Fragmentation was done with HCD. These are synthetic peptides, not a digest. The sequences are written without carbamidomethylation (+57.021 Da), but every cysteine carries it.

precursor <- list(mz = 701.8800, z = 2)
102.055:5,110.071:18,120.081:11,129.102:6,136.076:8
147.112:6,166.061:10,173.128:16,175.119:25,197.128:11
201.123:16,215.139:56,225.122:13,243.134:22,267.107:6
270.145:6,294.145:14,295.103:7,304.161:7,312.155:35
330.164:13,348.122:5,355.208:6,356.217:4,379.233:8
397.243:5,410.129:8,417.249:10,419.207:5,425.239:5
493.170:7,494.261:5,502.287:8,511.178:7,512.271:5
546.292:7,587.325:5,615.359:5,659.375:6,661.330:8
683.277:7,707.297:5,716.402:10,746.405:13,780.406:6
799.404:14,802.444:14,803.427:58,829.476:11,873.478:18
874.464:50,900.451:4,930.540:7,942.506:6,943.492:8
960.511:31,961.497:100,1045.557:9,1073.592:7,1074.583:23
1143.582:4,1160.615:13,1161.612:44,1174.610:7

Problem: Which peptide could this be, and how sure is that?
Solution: ELSLSAGSLQLER, near certain

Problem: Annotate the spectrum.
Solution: a1 102.06 | y1 175.12 | a2 215.14 | b2-18 225.12 | b2 243.13 | y2 304.16 | b3-18 312.16 | b3 330.16 | y3 417.25 | b4-18 425.24 | b5-18 512.27 | y7 802.44 | y8 873.48 | y9-18 942.51 | y9-17 943.49 | y9 960.51 | y10 1073.59